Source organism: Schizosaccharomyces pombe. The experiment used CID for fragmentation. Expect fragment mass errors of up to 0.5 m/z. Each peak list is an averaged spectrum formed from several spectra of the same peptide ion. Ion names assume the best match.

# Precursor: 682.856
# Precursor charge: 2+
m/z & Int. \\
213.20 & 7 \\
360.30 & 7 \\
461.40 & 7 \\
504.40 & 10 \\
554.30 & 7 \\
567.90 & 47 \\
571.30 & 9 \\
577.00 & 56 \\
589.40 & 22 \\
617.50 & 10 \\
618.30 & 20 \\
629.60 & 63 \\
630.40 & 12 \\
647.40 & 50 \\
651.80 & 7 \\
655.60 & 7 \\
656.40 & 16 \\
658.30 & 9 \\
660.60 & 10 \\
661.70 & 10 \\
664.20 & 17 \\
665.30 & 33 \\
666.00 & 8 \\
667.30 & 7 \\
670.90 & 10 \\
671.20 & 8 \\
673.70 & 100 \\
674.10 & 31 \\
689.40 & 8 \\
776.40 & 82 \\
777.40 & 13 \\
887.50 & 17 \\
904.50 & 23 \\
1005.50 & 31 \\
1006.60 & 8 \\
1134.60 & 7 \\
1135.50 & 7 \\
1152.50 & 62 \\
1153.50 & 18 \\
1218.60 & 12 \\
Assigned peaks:
| m/z | ion |
|---|---|
| 504.40 | y4 |
| 618.30 | y5 |
| 689.40 | y6 |
| 776.40 | y7 |
| 904.50 | y8 |
| 1005.50 | y9 |
| 1152.50 | y10 |
| 577.00 | y10^2 |
| 213.20 | b2 |
| 360.30 | b3 |
| 461.40 | b4 |
| 589.40 | b5 |
| 1218.60 | b11 |
| 887.50 | y8-NH3 |
| 1134.60 | y10-H2O |
| 1135.50 | y10-NH3 |
| 567.90 | y10-H2O^2 |
| 617.50 | y11-H2O^2 |
| 571.30 | b5-H2O |
| 658.30 | b6-H2O |
| 673.70 | precursor-H2O^2 |
| 777.40 | y7+i |
| 1006.60 | y9+i |
| 1153.50 | y10+i |
Candidate: IVFTQSANDLEK (0.99)
Calculated monoisotopic mass: 1363.6983 Da | Share of listed intensity explained: 67% | Cleavages seen: 8 of 11 | Source protein: CRAL-TRIO domain-containing protein C589.09, mitochondrial (SPAC589.09, Q9HDZ5) | Location: 267-278 | Protein's organism: Schizosaccharomyces pombe